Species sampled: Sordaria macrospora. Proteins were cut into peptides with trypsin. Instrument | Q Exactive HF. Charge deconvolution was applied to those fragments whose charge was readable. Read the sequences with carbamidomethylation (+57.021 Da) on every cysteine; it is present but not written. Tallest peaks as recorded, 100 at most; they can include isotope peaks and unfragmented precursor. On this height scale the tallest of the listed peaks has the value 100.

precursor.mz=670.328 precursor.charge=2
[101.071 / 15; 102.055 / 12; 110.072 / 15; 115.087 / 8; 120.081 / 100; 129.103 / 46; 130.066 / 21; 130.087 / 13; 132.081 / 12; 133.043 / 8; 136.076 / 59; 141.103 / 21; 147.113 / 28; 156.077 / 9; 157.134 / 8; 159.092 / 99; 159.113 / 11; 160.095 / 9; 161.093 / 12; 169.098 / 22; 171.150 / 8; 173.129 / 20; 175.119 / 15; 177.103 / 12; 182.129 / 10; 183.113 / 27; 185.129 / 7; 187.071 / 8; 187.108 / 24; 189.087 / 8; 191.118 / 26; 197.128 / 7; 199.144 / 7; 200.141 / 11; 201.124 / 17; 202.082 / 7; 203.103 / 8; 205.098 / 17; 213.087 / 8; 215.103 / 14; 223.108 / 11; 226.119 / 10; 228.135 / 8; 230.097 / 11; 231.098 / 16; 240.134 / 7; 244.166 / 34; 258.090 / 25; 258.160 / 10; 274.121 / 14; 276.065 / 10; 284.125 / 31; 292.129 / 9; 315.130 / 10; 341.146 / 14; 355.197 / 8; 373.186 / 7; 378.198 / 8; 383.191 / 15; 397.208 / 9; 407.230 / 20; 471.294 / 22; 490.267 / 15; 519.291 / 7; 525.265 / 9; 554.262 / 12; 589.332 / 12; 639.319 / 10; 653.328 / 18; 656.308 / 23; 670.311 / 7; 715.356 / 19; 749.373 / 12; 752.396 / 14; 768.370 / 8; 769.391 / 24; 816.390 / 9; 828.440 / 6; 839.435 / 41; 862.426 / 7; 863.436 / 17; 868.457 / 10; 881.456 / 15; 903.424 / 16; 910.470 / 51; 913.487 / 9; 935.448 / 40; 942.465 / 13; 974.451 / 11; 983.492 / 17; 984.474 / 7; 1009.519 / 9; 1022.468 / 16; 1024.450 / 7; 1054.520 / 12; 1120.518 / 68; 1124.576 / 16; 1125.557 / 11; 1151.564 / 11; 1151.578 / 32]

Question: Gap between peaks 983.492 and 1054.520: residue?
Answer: Gap: 71.028 | Match: alanine (A) | Residue mass: 71.037

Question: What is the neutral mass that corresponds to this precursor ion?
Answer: 1338.641 Da; that is (m/z − 1.00728) times 2.

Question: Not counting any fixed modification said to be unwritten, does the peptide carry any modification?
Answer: No modifications to list.

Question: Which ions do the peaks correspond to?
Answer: 147.11 = y1 +K; 378.20 = y4 +SGS; 525.27 = y5 +F; 656.31 = y6 +M; 769.39 = y7 +I; 868.46 = y8 +V; 983.49 = y9 +D; 1054.52 = y10 +A; 1151.58 = y11 +P; 189.09 = b2 +TS; 129.10 = y1-H2O; 130.09 = y1-NH3; 161.09 = a2; 120.08 = imm(F)

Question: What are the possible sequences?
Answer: TSPADVIMFSGSK [99%]

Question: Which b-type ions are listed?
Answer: b2.

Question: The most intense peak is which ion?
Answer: The signal at m/z 120.081 corresponds to imm(F), namely the immonium ion of phenylalanine.